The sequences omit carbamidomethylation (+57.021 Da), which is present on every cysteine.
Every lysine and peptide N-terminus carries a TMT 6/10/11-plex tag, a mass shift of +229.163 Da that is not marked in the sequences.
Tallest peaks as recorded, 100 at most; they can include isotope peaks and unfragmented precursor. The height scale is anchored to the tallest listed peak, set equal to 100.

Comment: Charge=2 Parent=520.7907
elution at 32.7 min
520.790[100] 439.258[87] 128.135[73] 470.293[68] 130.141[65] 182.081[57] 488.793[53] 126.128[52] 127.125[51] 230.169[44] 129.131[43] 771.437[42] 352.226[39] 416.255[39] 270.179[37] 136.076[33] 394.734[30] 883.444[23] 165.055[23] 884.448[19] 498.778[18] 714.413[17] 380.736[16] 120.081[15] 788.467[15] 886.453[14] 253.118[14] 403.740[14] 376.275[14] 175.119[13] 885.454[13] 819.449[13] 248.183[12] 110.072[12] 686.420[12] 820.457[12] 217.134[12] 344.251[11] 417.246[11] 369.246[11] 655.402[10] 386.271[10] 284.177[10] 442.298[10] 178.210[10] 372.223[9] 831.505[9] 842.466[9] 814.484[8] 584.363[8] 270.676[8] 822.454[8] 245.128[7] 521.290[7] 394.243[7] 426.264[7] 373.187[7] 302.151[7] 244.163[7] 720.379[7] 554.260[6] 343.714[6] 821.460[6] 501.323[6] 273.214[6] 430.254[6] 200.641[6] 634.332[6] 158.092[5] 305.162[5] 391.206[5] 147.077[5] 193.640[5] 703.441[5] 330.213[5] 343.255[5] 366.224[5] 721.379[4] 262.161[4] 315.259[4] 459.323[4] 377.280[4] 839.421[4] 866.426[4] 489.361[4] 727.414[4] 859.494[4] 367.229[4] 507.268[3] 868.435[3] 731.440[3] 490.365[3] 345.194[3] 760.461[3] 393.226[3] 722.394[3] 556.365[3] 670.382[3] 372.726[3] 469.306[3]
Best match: RTPFGAY
Probability: 0.98
Other contenders: none
Modifications: only the fixed ones
Elemental formula: C46[13C]4H74N11[15N]O12
Matched intensity: 51%
Cleavages seen: 5 of 6
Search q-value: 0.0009
Protein: 3-ketoacyl-CoA thiolase, mitochondrial (Acaa2, Q8BWT1)
Position in protein: 14-20
Organism: Mus musculus
Neutral mass: 1039.567 Da
Cleavage: one end was not made by the enzyme
Fragment matches: 182.081 (y1), 253.118 (y2), 554.260 (y5), 386.271 (b1), 731.440 (b4), 366.224 (b4++), 788.467 (b5), 394.734 (b5++), 859.494 (b6), 430.254 (b6++), 469.306 (b2-H2O), 470.293 (b2-NH3), 714.413 (b4-NH3), 771.437 (b5-NH3), 842.466 (b6-NH3), 459.323 (a2), 703.441 (a4), 760.461 (a5), 831.505 (a6), 520.790 (p++), 302.151 (int PFG), 373.187 (int PFGA), 120.081 (Imm-F), 136.076 (Imm-Y), 230.169 (intact tag), 126.128 (reporter ion), 127.125 (reporter ion), 128.135 (reporter ion), 129.131 (reporter ion), 130.141 (reporter ion), 521.290 (p++ isotope)

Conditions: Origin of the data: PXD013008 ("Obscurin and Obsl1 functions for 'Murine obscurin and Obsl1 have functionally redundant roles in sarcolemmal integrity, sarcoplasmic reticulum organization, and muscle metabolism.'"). The sample was sourced from Mus musculus. Recorded for this sample: run type: fraction series; material: soleus muscle. Proteolysis was carried out with trypsin. The measurements used LTQ Orbitrap Elite as the mass spectrometer and HCD for fragmentation.